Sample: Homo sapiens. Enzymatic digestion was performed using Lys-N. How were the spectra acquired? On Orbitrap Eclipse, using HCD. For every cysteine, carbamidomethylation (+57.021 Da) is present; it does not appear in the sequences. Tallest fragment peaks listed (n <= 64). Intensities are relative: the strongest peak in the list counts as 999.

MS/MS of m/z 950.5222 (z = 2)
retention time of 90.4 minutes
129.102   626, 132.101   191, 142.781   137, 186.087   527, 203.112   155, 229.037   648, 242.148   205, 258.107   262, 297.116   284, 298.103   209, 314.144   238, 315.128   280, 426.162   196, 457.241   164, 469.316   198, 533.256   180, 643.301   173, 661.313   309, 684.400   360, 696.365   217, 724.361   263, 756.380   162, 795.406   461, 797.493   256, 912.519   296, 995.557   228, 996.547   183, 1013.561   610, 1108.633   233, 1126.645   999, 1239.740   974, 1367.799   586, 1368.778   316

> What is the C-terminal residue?
L/I (leucine or isoleucine).

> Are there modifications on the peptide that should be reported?
Nope.

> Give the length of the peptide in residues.
Residue count: 17.

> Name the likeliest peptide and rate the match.
* KVLQSQLDTLLQGQESI - 99%

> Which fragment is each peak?
| m/z | ion |
|---|---|
| 132.101 | y1 |
| 186.087 | int. QG |
| 242.148 | int. LQ |
| 258.107 | int. QE |
| 297.116 | int. GQE-H2O |
| 314.144 | int. QGQ |
| 315.128 | int. GQE |
| 457.241 | int. LQSQ |
| 469.316 | b4 |
| 533.256 | y5 |
| 643.301 | y6-H2O |
| 661.313 | y6 |
| 684.400 | b6 |
| 756.380 | y7-H2O |
| 797.493 | b7 |
| 912.519 | b8 |
| 995.557 | b9-H2O |
| 996.547 | b9-NH3 |
| 1013.561 | b9 |
| 1108.633 | b10-H2O |
| 1126.645 | b10 |
| 1239.740 | b11 |
| 1367.799 | b12 |

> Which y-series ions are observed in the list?
y1, y5 and y6.

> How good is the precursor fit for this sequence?
Calculated m/z: 950.5229; error: -0.8 ppm.